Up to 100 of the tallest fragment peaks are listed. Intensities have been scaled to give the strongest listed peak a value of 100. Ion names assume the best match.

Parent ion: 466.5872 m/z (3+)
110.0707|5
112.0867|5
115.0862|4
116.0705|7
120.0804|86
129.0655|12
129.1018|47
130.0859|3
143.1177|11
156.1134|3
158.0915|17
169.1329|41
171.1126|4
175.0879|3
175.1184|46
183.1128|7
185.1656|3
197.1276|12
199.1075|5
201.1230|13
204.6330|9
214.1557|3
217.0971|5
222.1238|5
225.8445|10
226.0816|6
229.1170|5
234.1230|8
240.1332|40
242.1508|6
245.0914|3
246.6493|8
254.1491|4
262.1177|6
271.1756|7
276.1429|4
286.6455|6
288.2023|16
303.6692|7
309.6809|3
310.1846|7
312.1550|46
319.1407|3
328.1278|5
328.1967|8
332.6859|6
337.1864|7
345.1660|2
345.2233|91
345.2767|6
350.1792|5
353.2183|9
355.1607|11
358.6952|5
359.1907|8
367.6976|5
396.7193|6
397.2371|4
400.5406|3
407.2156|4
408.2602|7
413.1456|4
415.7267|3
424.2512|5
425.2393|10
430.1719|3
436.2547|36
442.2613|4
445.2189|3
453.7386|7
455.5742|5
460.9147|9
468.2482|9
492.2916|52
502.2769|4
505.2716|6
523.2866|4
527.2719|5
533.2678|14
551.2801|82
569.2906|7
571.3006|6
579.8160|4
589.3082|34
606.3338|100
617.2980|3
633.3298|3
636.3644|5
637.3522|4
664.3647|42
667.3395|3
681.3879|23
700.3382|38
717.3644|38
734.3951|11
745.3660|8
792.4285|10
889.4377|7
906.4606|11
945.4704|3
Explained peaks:
mz,ion
175.1184,y1 +R
288.2023,y2 +L
345.2233,y3 +G
492.2916,y4 +F
246.6493,y4(2+)
606.3338,y5 +N
303.6692,y5(2+)
734.3951,y6 +Q
367.6976,y6(2+)
579.8160,y10(2+)
240.1332,b2 +[Glu->pyro-Glu]-EK
337.1864,b3 +P
436.2547,b4 +V
551.2801,b5 +D
276.1429,b5(2+)
664.3647,b6 +L
332.6859,b6(2+)
792.4285,b7 +Q
396.7193,b7(2+)
906.4606,b8 +N
453.7386,b8(2+)
527.2719,b9(2+) +F
158.0915,y1-NH3
271.1756,y2-NH3
328.1967,y3-NH3
589.3082,y5-NH3
717.3644,y6-NH3
359.1907,y6-NH3(2+)
415.7267,y7-NH3(2+)
945.4704,y8-NH3
571.3006,y10-NH3(2+)
222.1238,b2-H2O
533.2678,b5-H2O
889.4377,b8-NH3
445.2189,b8-NH3(2+)
408.2602,a4
523.2866,a5
460.9147,p-NH3(3+)
143.1177,GL-CO internal
169.1329,PV-CO internal
171.1126,GL internal
197.1276,PV internal
201.1230,DL-CO internal
214.1557,LQ-CO internal
229.1170,DL internal
234.1230,NF-CO internal
242.1508,LQ internal
262.1177,NF internal
312.1550,PVD internal
319.1407,NFG internal
425.2393,PVDL internal
667.3395,PVDLQN internal
112.0867,Imm-R-NH3
120.0804,Imm-F
What it could be: {"[Glu->pyro-Glu]-EKPVDLQNFGLR": "moderate"}

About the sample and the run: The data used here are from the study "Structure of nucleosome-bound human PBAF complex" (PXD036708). Species: Homo sapiens. Experimental condition: strain: Expi293F; material: purified recombinant PBAF complex bound to acetylated nucleosome; treatment: DSS cross-linking with ADP-BeF3. enzyme=trypsin. MS2 spectra: HCD, acquired on Q Exactive.